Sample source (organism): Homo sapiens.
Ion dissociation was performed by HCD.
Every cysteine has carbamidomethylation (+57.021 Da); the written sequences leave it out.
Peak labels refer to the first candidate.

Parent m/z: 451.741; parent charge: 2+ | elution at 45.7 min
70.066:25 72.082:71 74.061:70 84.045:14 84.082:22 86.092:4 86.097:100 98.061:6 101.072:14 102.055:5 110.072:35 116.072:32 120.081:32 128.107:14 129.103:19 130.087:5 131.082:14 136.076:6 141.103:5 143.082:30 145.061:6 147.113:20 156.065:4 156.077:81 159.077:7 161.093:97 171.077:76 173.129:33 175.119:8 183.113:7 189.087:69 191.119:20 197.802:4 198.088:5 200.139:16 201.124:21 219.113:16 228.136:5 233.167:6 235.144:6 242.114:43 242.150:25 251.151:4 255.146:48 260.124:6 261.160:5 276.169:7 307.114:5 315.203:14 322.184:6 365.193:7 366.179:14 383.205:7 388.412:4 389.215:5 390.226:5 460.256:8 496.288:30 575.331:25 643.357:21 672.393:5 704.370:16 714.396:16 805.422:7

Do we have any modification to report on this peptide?
The answer is no.

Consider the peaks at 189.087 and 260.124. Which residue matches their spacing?
gap=71.037; residue=alanine (A); residue mass=71.037

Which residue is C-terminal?
H, that is, histidine.

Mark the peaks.
y1: 156.077
y2: 255.146
y3: 383.205
y4: 496.288
y5: 643.357
y5^2+: 322.184
y6: 714.396
b2: 189.087
b3: 260.124
y3-H2O: 365.193
y3-NH3: 366.179
b2-H2O: 171.077
b3-H2O: 242.114
a1: 74.061
a2: 161.093
internal SA-CO: 131.082
internal SA: 159.077
internal AF-CO: 191.119
internal QV-CO: 200.139
internal AF: 219.113
internal QV: 228.136
internal FI-CO: 233.167
internal IQ: 242.150
internal FI: 261.160
internal AFIQ: 460.256
immonium V: 72.082
immonium Q-NH3: 84.045
immonium L/I: 86.097
immonium Q: 101.072
immonium H: 110.072
immonium F: 120.081

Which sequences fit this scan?
TSAFIQVH
Estimated probability: 0.99

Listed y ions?
y1, y2, y3, y4, y5 and y6.

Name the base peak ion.
m/z 86.097 is immonium L/I: the immonium ion of leucine or isoleucine.